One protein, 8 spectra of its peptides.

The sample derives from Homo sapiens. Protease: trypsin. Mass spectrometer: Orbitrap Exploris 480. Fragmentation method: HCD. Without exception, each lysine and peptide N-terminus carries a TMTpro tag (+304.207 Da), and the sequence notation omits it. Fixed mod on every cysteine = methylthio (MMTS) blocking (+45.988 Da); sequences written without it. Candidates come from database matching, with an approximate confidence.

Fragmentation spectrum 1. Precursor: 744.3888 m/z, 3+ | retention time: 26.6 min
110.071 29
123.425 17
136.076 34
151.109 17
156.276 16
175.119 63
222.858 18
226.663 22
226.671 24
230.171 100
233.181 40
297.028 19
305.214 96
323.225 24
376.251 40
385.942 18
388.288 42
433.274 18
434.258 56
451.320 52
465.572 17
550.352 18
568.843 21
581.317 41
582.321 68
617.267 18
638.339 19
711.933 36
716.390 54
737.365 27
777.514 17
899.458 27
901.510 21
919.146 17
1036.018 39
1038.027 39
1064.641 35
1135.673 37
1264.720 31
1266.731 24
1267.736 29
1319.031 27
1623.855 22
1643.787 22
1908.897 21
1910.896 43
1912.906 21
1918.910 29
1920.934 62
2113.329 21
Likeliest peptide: ESSETEEASQLKER
Confidence in the match: firm, 99%
Labelled peaks: 175.119 -> y1; 305.214 -> whole tag; 434.258 -> b1; 737.365 -> b4; 899.458 -> y13^2+; 1064.641 -> y6; 1135.673 -> y7; 1264.720 -> y8; 1623.855 -> y11

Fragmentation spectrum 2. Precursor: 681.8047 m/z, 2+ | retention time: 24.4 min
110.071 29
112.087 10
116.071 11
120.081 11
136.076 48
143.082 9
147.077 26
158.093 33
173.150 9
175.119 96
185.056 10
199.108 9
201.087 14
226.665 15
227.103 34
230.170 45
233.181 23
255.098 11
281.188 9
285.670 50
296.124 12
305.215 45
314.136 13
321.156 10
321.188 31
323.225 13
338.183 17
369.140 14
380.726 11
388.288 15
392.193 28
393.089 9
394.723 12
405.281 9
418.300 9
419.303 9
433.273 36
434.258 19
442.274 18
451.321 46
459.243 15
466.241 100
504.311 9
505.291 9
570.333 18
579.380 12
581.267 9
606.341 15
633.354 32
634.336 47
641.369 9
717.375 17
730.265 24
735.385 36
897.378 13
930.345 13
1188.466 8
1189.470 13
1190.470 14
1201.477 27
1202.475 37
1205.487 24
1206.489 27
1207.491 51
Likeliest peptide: QAECDQYR
Confidence in the match: firm, 99%
Labelled peaks: 112.087 -> imm R-NH3; 136.076 -> imm Y; 158.093 -> y1-NH3; 175.119 -> y1; 305.215 -> whole tag; 321.156 -> y2-NH3; 338.183 -> y2; 393.089 -> CDQ internal; 405.281 -> a1; 433.273 -> b1; 466.241 -> y3; 504.311 -> b2; 581.267 -> y4; 633.354 -> b3; 730.265 -> y5; 897.378 -> b5; 930.345 -> y7

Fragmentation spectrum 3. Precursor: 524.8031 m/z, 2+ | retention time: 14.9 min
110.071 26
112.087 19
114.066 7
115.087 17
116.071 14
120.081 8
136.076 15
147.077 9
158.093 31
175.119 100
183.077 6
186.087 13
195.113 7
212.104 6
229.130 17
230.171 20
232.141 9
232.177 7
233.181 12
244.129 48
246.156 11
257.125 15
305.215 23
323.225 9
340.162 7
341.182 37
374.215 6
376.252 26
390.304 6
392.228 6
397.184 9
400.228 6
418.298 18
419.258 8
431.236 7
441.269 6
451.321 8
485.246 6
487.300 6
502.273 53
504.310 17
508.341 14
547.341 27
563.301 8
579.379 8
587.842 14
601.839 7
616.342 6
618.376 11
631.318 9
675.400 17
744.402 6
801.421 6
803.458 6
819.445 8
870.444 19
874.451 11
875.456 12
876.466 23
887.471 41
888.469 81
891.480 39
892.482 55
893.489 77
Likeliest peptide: LEAGQAR
Confidence in the match: firm, 99%
Labelled peaks: 112.087 -> imm R-NH3; 158.093 -> y1-NH3; 175.119 -> y1; 229.130 -> y2-NH3; 246.156 -> y2; 257.125 -> AGQ internal; 305.215 -> whole tag; 374.215 -> y3; 390.304 -> a1; 418.298 -> b1; 431.236 -> y4; 485.246 -> y5-NH3; 502.273 -> y5; 547.341 -> b2; 618.376 -> b3; 631.318 -> y6; 675.400 -> b4; 803.458 -> b5

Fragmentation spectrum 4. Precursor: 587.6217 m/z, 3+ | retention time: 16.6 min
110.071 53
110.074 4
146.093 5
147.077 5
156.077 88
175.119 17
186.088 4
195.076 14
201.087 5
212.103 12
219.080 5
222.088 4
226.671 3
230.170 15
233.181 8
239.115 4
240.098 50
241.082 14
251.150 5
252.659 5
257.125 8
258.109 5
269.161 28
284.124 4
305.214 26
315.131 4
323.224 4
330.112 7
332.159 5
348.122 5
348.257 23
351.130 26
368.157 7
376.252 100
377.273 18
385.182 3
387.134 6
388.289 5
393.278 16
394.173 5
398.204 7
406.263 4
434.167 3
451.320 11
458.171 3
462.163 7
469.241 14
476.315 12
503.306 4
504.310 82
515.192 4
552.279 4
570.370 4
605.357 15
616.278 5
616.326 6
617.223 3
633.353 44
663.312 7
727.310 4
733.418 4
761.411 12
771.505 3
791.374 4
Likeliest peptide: AQEQQQQM(ox)AELH
Confidence in the match: firm, 99%
Labelled peaks: 110.071 -> imm H; 156.077 -> y1; 201.087 -> AE internal; 219.080 -> M(ox)A internal; 240.098 -> QE-H2O internal; 251.150 -> y2-H2O; 257.125 -> QQ internal; 258.109 -> QE internal; 269.161 -> y2; 305.214 -> whole tag; 330.112 -> M(ox)AE-H2O internal; 348.122 -> M(ox)AE internal; 348.257 -> a1; 376.252 -> b1; 385.182 -> QQQ internal; 398.204 -> y3; 469.241 -> y4; 476.315 -> a2; 504.310 -> b2; 552.279 -> y5-CH4SO; 605.357 -> a3; 616.278 -> y5; 616.326 -> b3-NH3; 633.353 -> b3; 727.310 -> y6-NH3; 733.418 -> a4; 761.411 -> b4

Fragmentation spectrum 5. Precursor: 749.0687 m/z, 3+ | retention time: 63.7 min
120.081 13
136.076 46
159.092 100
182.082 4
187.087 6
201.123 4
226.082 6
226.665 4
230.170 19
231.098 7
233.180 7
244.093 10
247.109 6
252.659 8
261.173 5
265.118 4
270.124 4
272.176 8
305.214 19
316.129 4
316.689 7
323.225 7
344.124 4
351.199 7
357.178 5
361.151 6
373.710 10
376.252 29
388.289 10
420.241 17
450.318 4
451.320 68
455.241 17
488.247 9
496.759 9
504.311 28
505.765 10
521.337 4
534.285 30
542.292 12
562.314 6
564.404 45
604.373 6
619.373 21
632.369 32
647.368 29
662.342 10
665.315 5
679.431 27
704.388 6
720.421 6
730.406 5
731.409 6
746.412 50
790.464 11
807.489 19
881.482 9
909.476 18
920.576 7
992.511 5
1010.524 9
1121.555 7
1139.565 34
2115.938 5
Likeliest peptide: AQQNYTEWLQDLK
Confidence in the match: firm, 99%
Labelled peaks: 136.076 -> imm Y; 159.092 -> imm W; 231.098 -> TE internal; 244.093 -> QD internal; 247.109 -> YT-H2O internal; 265.118 -> YT internal; 305.214 -> whole tag; 316.129 -> EW internal; 357.178 -> LQD internal; 376.252 -> b1; 451.320 -> y1; 504.311 -> b2; 564.404 -> y2; 604.373 -> a3; 632.369 -> b3; 679.431 -> y3; 746.412 -> b4; 790.464 -> y4-NH3; 807.489 -> y4; 881.482 -> a5; 909.476 -> b5; 920.576 -> y5; 992.511 -> b6-H2O; 1010.524 -> b6; 1121.555 -> b7-H2O; 1139.565 -> b7

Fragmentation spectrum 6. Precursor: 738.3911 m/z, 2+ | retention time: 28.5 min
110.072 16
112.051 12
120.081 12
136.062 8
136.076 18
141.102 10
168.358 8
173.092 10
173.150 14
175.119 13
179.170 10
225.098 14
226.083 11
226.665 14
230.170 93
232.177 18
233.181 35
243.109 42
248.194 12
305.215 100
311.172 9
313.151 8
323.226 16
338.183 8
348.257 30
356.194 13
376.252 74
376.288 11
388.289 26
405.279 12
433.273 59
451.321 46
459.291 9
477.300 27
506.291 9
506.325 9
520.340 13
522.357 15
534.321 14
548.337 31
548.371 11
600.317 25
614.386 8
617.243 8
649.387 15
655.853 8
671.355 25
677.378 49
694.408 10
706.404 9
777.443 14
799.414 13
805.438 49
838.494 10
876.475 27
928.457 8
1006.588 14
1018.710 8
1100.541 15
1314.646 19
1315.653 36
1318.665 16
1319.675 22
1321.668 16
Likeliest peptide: ATAEQACK
Confidence in the match: firm, 99%
Labelled peaks: 305.215 -> whole tag; 348.257 -> a1; 376.252 -> b1; 451.321 -> y1; 459.291 -> b2-H2O; 477.300 -> b2; 520.340 -> a3; 548.337 -> b3; 600.317 -> y2; 649.387 -> a4; 671.355 -> y3; 677.378 -> b4; 777.443 -> a5; 799.414 -> y4; 805.438 -> b5; 876.475 -> b6; 928.457 -> y5; 1100.541 -> y7

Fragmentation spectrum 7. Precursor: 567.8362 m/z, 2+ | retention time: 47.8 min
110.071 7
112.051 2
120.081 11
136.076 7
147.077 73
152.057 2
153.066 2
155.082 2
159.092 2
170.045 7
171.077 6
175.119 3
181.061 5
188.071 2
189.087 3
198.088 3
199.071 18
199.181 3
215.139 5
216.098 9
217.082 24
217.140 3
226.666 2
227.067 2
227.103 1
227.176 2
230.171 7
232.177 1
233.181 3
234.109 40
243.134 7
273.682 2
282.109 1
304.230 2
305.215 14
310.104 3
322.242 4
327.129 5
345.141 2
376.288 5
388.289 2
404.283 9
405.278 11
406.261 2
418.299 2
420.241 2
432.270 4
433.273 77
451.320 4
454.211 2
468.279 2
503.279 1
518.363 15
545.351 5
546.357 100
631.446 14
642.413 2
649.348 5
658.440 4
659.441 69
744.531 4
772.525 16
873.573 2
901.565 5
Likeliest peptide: QLLLESQ
Confidence in the match: firm, 98%
Labelled peaks: 147.077 -> y1; 199.181 -> LL-CO internal; 215.139 -> LE-CO internal; 216.098 -> y2-H2O; 217.082 -> y2-NH3; 227.176 -> LL internal; 234.109 -> y2; 243.134 -> LE internal; 305.215 -> whole tag; 345.141 -> y3-H2O; 405.278 -> a1; 433.273 -> b1; 518.363 -> a2; 546.357 -> b2; 631.446 -> a3; 642.413 -> b3-NH3; 659.441 -> b3; 744.531 -> a4; 772.525 -> b4; 873.573 -> a5; 901.565 -> b5

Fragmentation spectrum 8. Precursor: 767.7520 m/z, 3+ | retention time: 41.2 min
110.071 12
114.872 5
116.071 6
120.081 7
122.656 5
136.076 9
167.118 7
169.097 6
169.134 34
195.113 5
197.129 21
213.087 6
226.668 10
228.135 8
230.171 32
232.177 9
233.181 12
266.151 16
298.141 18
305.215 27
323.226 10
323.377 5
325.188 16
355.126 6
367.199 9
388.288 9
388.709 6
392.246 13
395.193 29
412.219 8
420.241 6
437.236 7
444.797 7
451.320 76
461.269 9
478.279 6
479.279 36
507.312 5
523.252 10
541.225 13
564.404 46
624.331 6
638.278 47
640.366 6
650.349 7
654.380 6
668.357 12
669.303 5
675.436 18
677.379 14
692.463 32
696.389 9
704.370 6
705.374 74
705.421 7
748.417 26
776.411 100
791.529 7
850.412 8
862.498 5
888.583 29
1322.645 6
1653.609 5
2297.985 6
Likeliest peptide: SSPEAPPAEQDPVQLK
Confidence in the match: firm, 99%
Labelled peaks: 167.118 -> PP-CO internal; 169.097 -> AP internal; 169.134 -> PV-CO internal; 195.113 -> PP internal; 197.129 -> PV internal; 213.087 -> DP internal; 228.135 -> VQ internal; 266.151 -> APP internal; 298.141 -> PEA internal; 305.215 -> whole tag; 325.188 -> PVQ internal; 392.246 -> b1; 395.193 -> PEAP internal; 444.797 -> y5^2+; 451.320 -> y1; 461.269 -> b2-H2O; 479.279 -> b2; 523.252 -> PPAEQ internal; 541.225 -> PAEQD internal; 564.404 -> y2; 638.278 -> PPAEQD internal; 675.436 -> y3-NH3; 677.379 -> a4; 692.463 -> y3; 705.374 -> b4; 748.417 -> a5; 776.411 -> b5; 791.529 -> y4; 888.583 -> y5

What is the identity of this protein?
Ribosome-binding protein 1 (RRBP1, Q9P2E9).

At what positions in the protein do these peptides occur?
AQEQQQQMAELH (908-919), LEAGQAR (964-970), ATAEQACK (1032-1039), AQQNYTEWLQDLK (1078-1090), QAECDQYR (1125-1132), QLLLESQ (1228-1234), SSPEAPPAEQDPVQLK (1276-1291), ESSETEEASQLKER (1339-1352).

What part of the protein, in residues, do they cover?
A total of 85 of 1410 residues (6%).